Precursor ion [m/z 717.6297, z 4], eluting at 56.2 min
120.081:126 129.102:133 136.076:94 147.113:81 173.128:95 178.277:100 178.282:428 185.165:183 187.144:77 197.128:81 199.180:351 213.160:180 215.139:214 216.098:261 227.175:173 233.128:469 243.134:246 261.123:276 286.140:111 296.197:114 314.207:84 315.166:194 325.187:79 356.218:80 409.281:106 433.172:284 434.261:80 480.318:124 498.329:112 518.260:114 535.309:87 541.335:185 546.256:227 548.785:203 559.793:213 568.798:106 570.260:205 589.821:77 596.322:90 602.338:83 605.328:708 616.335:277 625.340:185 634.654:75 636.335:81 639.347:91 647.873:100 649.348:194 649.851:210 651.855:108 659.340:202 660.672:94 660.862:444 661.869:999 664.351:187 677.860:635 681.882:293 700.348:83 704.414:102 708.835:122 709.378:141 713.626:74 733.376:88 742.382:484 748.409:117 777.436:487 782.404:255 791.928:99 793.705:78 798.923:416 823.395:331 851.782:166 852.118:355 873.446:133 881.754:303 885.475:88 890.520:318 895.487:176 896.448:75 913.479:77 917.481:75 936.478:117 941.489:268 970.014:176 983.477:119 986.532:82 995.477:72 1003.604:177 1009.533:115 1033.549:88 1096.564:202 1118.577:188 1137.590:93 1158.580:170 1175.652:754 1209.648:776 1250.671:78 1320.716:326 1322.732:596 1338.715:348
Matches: {"TNVPNIYAIGDIIEGPPLAHKASYEGK": "99%"}
Precursor error: +1.1 ppm | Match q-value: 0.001 | Observed mass: 2866.490 Da
Peak labels: 129.102 (y1-H2O); 136.076 (imm(Y)); 147.113 (y1); 216.098 (b2); 315.166 (b3); 639.347 (b6); 649.348 (y12²⁺); 649.851 (y12²⁺ isotope); 677.860 (y13²⁺); 733.376 (y14-H2O²⁺); 742.382 (y14²⁺); 782.404 (y7); 798.923 (y15²⁺); 851.782 (y24³⁺); 852.118 (y24³⁺ isotope); 873.446 (b8); 941.489 (y18²⁺); 986.532 (b9); 1033.549 (y20²⁺); 1158.580 (b11)

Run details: Sample: Bacillus subtilis subsp. subtilis str. 168. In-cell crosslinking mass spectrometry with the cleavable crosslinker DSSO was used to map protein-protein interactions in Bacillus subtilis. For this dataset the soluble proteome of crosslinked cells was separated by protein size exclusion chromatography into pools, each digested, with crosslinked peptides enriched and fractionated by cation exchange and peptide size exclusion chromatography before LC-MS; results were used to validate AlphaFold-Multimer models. The sample: strain: 168; material: cells, soluble proteome; treatment: in-cell crosslinking with DSSO; extract: crosslinked peptides enriched by cation exchange and size exclusion chromatography. The enzyme used for digestion was trypsin. Instrument = Orbitrap Fusion Lumos.